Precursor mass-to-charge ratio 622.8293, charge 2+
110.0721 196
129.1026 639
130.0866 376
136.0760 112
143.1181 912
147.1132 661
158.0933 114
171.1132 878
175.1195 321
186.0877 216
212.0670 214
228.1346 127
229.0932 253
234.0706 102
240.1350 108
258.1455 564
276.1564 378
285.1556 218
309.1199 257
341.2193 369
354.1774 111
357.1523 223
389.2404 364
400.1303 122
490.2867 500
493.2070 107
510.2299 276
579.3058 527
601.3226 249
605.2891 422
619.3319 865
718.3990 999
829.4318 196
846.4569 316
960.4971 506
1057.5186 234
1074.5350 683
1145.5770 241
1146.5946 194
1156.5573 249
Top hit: VANNQVETLEK
Match probability: 99%
Elemental formula: C52H89N15O20; Theoretical neutral mass: 1243.6408 Da; Precursor mass error: +2.6 ppm; From protein: Leucine-rich PPR motif-containing protein, mitochondrial (LRPPRC, P42704); Taxon: Homo sapiens; Measured neutral mass: 1243.644 Da; Stretches of unproven order: none
Assigned peaks:
| m/z | ion |
|---|---|
| 718.40 | y6+ |
| 143.12 | a2+ |
| 171.11 | b2+ |
| 619.33 | y5+ |
| 1074.54 | y9+ |
| 147.11 | y1+ |
| 129.10 | y1-H2O+ |
| 258.15 | y2-H2O+ |
| 960.50 | y8+ |
| 490.29 | y4+ |
| 276.16 | y2+ |
| 130.09 | y1-NH3+ |
| 389.24 | y3+ |
| 846.46 | y7+ |
| 510.23 | b5-NH3+ |
| 229.09 | int(NN) |
| 601.32 | y5-H2O+ |
| 1145.58 | y10+ |
| 1057.52 | y9-NH3+ |
| 357.15 | int(NNQ) |
| 285.16 | b3+ |
| 186.09 | int(AN) |
| 829.43 | y7-NH3+ |
| 228.13 | int(QV) |
| 158.09 | int(AN-CO) |

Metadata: Sample origin: Homo sapiens. Experimental condition: strain: HEK293T; material: cells; method: Q Exactive, data-dependent MS/MS. Spectra were acquired by HCD fragmentation.